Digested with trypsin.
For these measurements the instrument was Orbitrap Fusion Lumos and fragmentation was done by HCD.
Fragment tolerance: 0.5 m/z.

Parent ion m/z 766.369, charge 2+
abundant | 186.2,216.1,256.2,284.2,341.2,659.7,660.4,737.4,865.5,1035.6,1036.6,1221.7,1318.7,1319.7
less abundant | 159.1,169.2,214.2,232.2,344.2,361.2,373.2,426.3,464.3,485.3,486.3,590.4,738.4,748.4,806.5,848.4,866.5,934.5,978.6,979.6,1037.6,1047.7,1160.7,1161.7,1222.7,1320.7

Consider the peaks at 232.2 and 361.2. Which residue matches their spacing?
Peak-to-peak difference 129.0; matches glutamate (E), residue mass 129.0.

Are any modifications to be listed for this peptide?
Negative.

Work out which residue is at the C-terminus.
Arginine, written R.

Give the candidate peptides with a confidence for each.
NVPWGLQFNDEGR [99%]

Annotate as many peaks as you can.
232.2 → y2
361.2 → y3
590.4 → y5
737.4 → y6
865.5 → y7
978.6 → y8
1035.6 → y9
1221.7 → y10
1318.7 → y11
659.7 → y11++
214.2 → b2
344.2 → y3-NH3
848.4 → y7-NH3
186.2 → a2
159.1 → immonium W
866.5 → y7 M+1
979.6 → y8 M+1
1036.6 → y9 M+1
1222.7 → y10 M+1
1319.7 → y11 M+1

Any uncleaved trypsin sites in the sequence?
No, none.

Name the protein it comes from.
Uncharacterized protein (Tb07.27E10.630, Q57ZF7), residues 275 to 287.